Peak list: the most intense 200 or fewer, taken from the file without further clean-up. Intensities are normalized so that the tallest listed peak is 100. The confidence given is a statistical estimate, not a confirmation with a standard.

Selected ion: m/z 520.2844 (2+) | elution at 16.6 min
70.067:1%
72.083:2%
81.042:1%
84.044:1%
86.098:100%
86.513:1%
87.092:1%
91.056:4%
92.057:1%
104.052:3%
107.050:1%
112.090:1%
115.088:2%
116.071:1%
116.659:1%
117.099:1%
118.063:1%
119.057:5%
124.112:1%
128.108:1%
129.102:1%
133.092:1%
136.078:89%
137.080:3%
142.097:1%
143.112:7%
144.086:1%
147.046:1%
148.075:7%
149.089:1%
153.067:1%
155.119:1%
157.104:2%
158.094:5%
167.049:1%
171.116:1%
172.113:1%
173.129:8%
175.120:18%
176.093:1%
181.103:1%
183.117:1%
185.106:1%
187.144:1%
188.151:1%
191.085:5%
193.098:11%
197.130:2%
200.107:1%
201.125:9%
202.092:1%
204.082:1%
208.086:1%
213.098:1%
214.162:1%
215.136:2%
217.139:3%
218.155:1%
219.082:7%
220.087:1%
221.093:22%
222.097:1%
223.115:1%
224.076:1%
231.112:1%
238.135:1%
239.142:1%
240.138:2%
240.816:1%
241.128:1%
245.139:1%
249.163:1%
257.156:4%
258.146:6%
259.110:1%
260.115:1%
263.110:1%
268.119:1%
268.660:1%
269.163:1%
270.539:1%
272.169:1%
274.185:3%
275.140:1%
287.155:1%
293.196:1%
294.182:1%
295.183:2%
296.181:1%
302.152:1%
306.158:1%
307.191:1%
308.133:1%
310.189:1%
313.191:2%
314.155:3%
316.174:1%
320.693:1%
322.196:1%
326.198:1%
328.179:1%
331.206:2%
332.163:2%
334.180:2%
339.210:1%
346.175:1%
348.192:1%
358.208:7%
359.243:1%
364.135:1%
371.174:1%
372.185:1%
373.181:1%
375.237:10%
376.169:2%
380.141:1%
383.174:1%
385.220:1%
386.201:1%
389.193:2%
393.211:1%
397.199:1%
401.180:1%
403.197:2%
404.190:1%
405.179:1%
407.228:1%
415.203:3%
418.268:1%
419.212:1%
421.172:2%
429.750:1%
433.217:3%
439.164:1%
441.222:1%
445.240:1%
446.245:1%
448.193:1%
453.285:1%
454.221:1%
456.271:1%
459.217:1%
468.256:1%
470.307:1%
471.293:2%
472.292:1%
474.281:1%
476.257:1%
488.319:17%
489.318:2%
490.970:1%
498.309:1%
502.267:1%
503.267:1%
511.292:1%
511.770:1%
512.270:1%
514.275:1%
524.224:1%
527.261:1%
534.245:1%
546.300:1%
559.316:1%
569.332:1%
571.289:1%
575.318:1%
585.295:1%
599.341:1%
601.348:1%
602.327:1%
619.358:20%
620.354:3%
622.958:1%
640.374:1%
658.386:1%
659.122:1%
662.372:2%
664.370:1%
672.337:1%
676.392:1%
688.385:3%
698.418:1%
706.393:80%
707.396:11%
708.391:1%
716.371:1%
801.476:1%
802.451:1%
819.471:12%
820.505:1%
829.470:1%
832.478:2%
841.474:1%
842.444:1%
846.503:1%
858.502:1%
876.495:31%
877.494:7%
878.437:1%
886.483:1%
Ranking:
  YGISMITVR: 0.99
Mods: none | Calculated monoisotopic mass: 1038.5532 Da | Error: +1.0 ppm | From protein: Uncharacterized protein LOC410520 (LOC410520, A0A7M7R6S7) | Neutral mass: 1038.554 Da
Explained peaks: Imm-V = 72.083, Imm-L/I = 86.098, Imm-M = 104.052, Imm-R-NH3 = 112.090, Imm-Y = 136.078, Imm-Y M+1 = 137.080, y1-NH3 = 158.094, int GI = 171.116, int IS-CO = 173.129, y1 = 175.120, int IT-CO = 187.144, int SM-CO = 191.085, a2 = 193.098, int IT-H2O = 197.130, int IS = 201.125, int IT = 215.136, int SM = 219.082, int SM M+1 = 220.087, b2 = 221.093, b2 M+1 = 222.097, int GIS-H2O = 240.138, y2-NH3 = 257.156, int GIS = 258.146, y2 = 274.185, y5++ = 310.189, int ISM-H2O = 314.155, b3-H2O = 316.174, int ISM = 332.163, b3 = 334.180, int MIT = 346.175, y3-NH3 = 358.208, y3 = 375.237, b4-H2O = 403.197, y8-H2O++ = 429.750, int SMIT = 433.217, y4-H2O = 470.307, y4-NH3 = 471.293, y4-NH3 M+1 = 472.292, y4 = 488.319, y4 M+1 = 489.318, prec-H2O++ = 511.292, prec-NH3++ = 511.770, prec-NH3++ M+1 = 512.270, b5-H2O = 534.245, y5-H2O = 601.348, y5-NH3 = 602.327, y5 = 619.358, y5 M+1 = 620.354, y6-H2O = 688.385, y6 = 706.393, y6 M+1 = 707.396, y6 M+2 = 708.391, y7-H2O = 801.476, y7-NH3 = 802.451, y7 = 819.471, y8-H2O = 858.502, y8 = 876.495, y8 M+1 = 877.494

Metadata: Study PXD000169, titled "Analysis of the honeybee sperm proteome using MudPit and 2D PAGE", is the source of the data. Sampled organism(s): Apis mellifera. Sample details: material: sperm; time: adult male, 2-3 weeks after emergence; method: MudPIT, strong cation exchange then C18, Agilent QTOF. The protein sample was treated with trypsin for digestion.